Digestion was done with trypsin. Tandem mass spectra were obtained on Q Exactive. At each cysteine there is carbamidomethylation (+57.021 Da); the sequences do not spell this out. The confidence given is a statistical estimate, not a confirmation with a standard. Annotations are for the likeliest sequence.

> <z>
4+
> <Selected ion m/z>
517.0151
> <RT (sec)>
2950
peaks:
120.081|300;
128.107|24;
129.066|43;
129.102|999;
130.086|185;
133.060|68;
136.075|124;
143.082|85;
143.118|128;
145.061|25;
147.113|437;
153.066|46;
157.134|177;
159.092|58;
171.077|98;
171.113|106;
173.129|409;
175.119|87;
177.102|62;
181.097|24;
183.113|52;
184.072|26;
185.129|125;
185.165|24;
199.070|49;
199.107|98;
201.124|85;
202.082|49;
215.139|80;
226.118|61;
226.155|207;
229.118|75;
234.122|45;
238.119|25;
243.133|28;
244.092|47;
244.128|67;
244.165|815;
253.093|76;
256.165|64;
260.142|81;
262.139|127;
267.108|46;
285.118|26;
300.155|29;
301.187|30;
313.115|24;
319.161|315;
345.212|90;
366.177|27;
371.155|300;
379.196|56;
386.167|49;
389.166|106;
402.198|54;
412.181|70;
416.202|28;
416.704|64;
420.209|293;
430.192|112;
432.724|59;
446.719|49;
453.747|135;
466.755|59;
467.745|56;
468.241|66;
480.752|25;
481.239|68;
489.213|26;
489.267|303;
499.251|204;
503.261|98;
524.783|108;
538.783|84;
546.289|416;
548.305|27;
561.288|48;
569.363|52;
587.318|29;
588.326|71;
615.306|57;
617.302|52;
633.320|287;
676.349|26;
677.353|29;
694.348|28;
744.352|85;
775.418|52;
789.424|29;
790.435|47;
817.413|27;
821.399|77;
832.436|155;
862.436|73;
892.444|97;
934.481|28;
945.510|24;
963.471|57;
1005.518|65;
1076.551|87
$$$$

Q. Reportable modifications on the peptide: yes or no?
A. No, none.

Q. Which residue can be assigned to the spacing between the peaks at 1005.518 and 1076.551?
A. A difference of 71.033 is observed; it matches alanine (A), residue mass 71.037.

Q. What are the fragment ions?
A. y1 +K (147.113) | y2 +P (244.165) | y3 +T (345.212) | y5 +GS (489.267) | y6 +G (546.289) | y7 +S (633.320) | b2 +MK (260.142) | b4 +ND (489.213) | b5 +K (617.302) | b7 +GF (821.399) | b8 +I (934.481) | b8++ (467.745) | b9 +A (1005.518) | b9++ (503.261) | b10 +A (1076.551) | b10++ (538.783) | b16++ (817.413) | y1-H2O (129.102) | y1-NH3 (130.086) | y2-H2O (226.155) | y7-H2O (615.306) | y8-NH3 (744.352) | y9-NH3++ (430.192) | b5-H2O++ (300.155) | b7-H2O++ (402.198) | internal SGG-H2O (184.072) | internal SGG (202.082) | internal IAA (256.165) | imm. F (120.081)

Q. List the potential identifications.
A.
1. MKNDKGFIAALDQSGGSTPK (very high)

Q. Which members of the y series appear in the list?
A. y1, y2, y3, y5, y6 and y7.

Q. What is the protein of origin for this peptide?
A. Fructose-bisphosphate aldolase class 1 (fda, Q73QV3), residues 9 to 28.

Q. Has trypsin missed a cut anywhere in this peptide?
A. missed=2; after K2 and K5.